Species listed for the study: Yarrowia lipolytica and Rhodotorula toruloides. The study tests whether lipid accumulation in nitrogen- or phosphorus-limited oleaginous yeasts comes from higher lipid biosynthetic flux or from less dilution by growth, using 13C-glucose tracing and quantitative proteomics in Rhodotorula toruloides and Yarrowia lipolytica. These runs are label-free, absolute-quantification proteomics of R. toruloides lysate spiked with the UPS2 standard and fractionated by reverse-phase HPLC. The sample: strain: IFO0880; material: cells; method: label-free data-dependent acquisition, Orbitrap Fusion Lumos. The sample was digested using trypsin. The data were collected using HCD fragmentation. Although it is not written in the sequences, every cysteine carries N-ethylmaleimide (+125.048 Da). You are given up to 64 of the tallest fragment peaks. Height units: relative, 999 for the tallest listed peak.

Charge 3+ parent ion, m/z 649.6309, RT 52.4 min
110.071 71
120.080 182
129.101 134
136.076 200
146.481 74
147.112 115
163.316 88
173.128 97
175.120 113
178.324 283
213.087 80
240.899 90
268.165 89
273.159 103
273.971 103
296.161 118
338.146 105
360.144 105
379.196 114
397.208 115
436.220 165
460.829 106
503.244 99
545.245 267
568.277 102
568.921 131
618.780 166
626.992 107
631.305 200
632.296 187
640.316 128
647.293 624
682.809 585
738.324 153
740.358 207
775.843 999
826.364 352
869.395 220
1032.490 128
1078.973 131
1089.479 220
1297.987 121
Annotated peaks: y1 (175.120) | y6 (740.358) | y7 (869.395) | y9 (1089.479) | y9 2+ (545.245) | y10 2+ (618.780) | y11 2+ (647.293) | y12 2+ (682.809) | y14 2+ (775.843) | y15 2+ (826.364) | b3 (296.161) | b4 (397.208) | y13-H2O 2+ (738.324) | b4-H2O (379.196) | b5-H2O (436.220) | a3 (268.165) | Imm-H (110.071) | Imm-F (120.080) | Imm-Y (136.076)
Candidate sequences:
1. [Gln->pyro-Glu]-QLATGEAGFGYEGSHFHR (confidence 99%)
Modified residues: cyclisation to pyroglutamate on the N-terminus
Elemental formula: C87H119N25O27
Theoretical neutral mass: 1945.8707 Da
Error: +0.1 ppm
Cleavages seen: 9 of 17
Neutral mass: 1945.871 Da